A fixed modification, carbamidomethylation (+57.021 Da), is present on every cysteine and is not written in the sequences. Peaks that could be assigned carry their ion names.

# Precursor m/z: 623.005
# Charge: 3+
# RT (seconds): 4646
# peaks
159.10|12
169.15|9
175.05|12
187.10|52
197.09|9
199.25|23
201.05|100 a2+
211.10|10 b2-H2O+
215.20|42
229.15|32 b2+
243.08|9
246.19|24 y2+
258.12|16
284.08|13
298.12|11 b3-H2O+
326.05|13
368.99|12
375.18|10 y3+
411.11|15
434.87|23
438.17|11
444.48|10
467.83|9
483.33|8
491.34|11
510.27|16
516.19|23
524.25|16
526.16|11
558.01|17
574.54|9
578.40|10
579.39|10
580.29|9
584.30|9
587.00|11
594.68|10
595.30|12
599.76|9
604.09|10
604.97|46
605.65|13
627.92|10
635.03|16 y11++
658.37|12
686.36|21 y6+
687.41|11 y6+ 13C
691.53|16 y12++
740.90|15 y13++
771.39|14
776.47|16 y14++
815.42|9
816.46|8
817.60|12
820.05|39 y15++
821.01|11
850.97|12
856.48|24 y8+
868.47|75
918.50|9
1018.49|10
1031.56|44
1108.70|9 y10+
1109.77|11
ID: DLSAVLCHDGILVVEVK
Est. probability: 0.99
Mods: only the fixed ones; Molecular formula: C82H139N21O26S; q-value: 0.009; Protein's organism: Homo sapiens; Observed mass: 1865.993 Da

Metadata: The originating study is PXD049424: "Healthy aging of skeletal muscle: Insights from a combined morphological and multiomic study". Source species: Homo sapiens. Conditions of this sample: material: skeletal muscle biopsy; clinical group: healthy (no neuromuscular disorder); extract: whole tissue protein lysate, tryptic digest. Digest: trypsin. Fragmentation: HCD; instrument: Orbitrap Fusion Lumos. MS2 resolution: low (0.5 m/z tolerance).